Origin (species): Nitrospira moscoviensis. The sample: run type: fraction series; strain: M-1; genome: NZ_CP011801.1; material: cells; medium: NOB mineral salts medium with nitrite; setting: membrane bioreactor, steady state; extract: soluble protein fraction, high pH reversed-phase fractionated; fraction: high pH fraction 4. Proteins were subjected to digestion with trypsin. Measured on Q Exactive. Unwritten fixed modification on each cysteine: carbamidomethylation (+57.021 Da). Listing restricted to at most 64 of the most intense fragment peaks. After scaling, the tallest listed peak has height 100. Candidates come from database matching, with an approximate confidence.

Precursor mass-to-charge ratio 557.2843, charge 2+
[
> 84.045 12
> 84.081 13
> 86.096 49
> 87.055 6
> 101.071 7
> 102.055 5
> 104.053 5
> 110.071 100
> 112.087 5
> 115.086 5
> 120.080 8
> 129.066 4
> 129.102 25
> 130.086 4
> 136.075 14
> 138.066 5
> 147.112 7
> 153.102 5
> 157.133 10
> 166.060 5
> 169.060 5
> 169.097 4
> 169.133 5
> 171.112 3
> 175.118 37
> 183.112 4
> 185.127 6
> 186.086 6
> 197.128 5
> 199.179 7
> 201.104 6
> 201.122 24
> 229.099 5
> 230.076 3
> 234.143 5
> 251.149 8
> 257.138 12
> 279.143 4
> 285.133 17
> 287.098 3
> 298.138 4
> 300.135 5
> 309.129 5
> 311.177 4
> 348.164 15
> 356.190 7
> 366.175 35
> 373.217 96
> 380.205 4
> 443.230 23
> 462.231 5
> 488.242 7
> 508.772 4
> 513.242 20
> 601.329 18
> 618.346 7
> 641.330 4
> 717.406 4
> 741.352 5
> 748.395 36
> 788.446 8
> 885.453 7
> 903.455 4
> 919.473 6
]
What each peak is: 175.118 y1 +R; 373.217 y3 +PT; 488.242 y4 +D; 601.329 y5 +L; 748.395 y6 +F; 885.453 y7 +H; 443.230 y7^2; 366.175 b3 +DIH; 513.242 b4 +F; 741.352 b6 +LD; 356.190 y3-NH3; 348.164 b3-H2O; 201.122 a2; 251.149 IH internal; 257.138 HF-CO internal; 285.133 HF internal; 86.096 imm L/I; 110.071 imm H; 112.087 imm R-NH3; 120.080 imm F
Rank 1: DIHFLDPTR
P(correct): 0.99
Other contenders: none close
Mods: none
Share of listed intensity explained: 66%
Protein match: Elongation factor 4 (lepA, A0A0K2GGF0)
Taxon: Nitrospira moscoviensis
Measured neutral mass: 1112.554 Da
Order not shown by the fragments: D1-I2, P7-T8